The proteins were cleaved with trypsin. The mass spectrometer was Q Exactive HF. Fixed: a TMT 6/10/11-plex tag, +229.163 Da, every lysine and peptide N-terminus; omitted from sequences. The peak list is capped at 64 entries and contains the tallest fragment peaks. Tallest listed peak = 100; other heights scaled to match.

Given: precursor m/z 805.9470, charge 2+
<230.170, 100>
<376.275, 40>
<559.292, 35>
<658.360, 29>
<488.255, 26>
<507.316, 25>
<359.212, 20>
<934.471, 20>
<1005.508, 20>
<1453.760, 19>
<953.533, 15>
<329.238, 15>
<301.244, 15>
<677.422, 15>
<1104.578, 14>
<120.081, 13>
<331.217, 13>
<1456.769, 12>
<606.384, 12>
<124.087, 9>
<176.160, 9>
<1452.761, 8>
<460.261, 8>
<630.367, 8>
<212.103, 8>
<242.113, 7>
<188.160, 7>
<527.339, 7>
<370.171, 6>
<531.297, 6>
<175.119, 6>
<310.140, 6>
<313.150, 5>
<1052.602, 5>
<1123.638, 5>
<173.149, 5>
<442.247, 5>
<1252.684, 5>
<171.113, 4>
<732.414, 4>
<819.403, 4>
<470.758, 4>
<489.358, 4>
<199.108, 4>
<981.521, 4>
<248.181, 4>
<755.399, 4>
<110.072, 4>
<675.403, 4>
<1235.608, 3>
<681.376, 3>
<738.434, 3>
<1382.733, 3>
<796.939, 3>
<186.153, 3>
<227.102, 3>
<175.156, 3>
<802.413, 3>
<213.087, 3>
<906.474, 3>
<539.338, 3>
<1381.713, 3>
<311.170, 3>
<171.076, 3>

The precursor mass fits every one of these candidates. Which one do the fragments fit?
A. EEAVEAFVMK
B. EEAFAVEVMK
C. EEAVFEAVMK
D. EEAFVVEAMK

C fits best. Ion matches (b and y): 14 for A, 12 for B, 16 for C and 10 for D.

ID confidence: confident
Labelled peaks: 230.170 [intact tag] | 376.275 [y1] | 559.292 [b3] | 658.360 [b4] | 488.255 [b2] | 507.316 [y2] | 359.212 [b1] | 934.471 [b6] | 1005.508 [b7] | 953.533 [y6] | 677.422 [y4] | 1104.578 [b8] | 120.081 [F immonium] | 331.217 [a1] | 606.384 [y3] | 460.261 [a2] | 630.367 [a4] | 531.297 [a3] | 1052.602 [y7] | 1123.638 [y8] | 1252.684 [y9] | 171.113 [internal AV] | 1235.608 [b9] | 796.939 [p-H2O(2+)] | 906.474 [a6]